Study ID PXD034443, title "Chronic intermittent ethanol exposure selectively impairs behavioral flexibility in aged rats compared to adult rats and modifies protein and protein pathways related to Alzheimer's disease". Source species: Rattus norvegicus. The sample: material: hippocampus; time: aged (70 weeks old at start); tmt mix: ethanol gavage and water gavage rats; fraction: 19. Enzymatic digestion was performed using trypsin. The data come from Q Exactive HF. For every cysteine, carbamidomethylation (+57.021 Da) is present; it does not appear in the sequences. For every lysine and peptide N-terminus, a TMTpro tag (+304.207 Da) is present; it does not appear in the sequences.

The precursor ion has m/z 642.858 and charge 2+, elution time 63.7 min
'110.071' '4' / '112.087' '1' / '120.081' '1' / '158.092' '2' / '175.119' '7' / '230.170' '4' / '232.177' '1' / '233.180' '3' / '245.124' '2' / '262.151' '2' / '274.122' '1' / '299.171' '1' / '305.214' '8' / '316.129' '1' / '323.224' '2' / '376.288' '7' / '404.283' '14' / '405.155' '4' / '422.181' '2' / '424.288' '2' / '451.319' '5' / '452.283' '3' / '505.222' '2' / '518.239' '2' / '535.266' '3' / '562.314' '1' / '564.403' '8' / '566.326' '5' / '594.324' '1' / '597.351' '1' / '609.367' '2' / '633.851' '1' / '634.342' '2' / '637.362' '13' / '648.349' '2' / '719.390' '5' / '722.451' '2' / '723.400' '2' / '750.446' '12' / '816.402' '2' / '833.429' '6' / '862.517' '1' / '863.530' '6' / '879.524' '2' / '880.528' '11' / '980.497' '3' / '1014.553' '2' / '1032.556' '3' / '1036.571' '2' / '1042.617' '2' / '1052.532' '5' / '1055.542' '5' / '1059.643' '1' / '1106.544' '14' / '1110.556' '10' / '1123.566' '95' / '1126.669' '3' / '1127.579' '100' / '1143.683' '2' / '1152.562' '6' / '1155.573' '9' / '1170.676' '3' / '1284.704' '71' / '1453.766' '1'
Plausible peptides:
* FNAILCSR (prob. 99%)
Modifications: only the fixed ones
Theoretical neutral mass: 1283.6981 Da
Share of listed intensity explained: 33%
Bonds covered: 7 of 7
Order not fixed by the main ion series: none
Assignments:
* 175.12 = y1
* 262.15 = y2
* 422.18 = y3
* 535.27 = y4
* 648.35 = y5
* 719.39 = y6
* 833.43 = y7
* 452.28 = b1
* 566.33 = b2
* 637.36 = b3
* 750.45 = b4
* 863.53 = b5
* 158.09 = y1-NH3
* 245.12 = y2-NH3
* 405.16 = y3-NH3
* 518.24 = y4-NH3
* 816.40 = y7-NH3
* 424.29 = a1
* 609.37 = a3
* 722.45 = a4
* 633.85 = parent-H2O^2
* 634.34 = parent-NH3^2
* 1284.70 = parent
* 112.09 = imm(R-NH3)
* 120.08 = imm(F)
* 305.21 = whole tag